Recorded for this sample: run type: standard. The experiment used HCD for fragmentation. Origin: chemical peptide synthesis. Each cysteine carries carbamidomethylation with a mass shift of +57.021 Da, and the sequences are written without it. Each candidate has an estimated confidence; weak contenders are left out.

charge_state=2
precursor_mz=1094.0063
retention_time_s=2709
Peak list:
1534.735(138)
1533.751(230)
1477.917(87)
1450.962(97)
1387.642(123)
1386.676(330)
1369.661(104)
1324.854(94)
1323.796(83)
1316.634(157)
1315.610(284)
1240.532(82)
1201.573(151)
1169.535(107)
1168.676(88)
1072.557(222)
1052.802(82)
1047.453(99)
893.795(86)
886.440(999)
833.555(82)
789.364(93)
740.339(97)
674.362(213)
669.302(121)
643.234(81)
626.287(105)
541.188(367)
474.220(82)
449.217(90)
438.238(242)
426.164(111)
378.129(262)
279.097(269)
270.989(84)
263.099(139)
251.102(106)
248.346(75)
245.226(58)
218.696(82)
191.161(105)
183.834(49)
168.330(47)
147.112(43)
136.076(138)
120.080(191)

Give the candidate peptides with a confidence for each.
YDFDLFANESVPDHVGYAK
Confidence in the match: almost certain, 99%

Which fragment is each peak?
ion	m/z
y1	147.112
y4	438.238
y6	674.362
y8	886.440
y10	1072.557
y11	1201.573
y12	1315.610
y13	1386.676
y14	1533.751
b2	279.097
b3	426.164
b4	541.188
y13-NH3	1369.661
a2	251.102
int. DFD	378.129
int. VPDH	449.217
int. PDHVGY	669.302
immonium F	120.080
immonium Y	136.076

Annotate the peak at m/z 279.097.
Ion: b2. m/z: 279.097. Corresponds to the first 2 residues (YD), charge 1+.

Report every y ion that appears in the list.
y1, y4, y6, y8, y10, y11, y12, y13 and y14.

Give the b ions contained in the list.
b2, b3 and b4.